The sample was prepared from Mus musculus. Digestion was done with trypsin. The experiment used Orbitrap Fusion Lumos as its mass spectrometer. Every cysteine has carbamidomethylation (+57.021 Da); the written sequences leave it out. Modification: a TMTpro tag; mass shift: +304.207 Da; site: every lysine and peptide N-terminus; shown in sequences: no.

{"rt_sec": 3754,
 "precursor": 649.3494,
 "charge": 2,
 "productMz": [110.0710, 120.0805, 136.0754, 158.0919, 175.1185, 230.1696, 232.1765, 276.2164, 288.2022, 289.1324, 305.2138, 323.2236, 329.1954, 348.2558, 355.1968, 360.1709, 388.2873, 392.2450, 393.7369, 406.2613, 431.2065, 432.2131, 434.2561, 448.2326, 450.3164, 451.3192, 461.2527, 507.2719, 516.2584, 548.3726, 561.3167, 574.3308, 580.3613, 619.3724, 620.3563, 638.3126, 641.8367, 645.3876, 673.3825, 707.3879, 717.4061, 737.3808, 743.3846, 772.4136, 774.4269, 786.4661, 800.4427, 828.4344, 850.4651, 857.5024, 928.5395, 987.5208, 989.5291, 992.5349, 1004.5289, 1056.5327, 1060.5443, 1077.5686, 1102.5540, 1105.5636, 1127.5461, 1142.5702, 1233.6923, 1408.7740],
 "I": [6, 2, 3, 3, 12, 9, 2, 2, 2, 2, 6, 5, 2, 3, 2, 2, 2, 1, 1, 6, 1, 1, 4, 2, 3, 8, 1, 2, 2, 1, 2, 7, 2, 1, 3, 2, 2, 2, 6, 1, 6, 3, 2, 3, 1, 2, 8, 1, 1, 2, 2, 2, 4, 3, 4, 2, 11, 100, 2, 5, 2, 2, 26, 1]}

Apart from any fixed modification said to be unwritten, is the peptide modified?
Yes, oxidation on M2.

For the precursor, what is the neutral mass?
1296.684 Da, calculated as (m/z − 1.00728) × 2.

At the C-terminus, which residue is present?
R (arginine).

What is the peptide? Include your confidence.
1. EM[Oxidation]GVIAAMR (confidence 0.99)

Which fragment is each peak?
y1-NH3 at 158.0919 | y1 at 175.1185 | y2-NH3 at 289.1324 | intact tag at 305.2138 | y3-NH3 at 360.1709 | a1 at 406.2613 | y4-NH3 at 431.2065 | b1 at 434.2561 | y4 at 448.2326 | y5 at 561.3167 | b3 at 638.3126 | b4-CH4SO at 673.3825 | y7 at 717.4061 | b4 at 737.3808 | b5-CH4SO at 786.4661 | y8-CH4SO at 800.4427 | b5 at 850.4651 | b6-CH4SO at 857.5024 | b7-CH4SO at 928.5395 | b7 at 992.5349 | b8-H2O at 1105.5636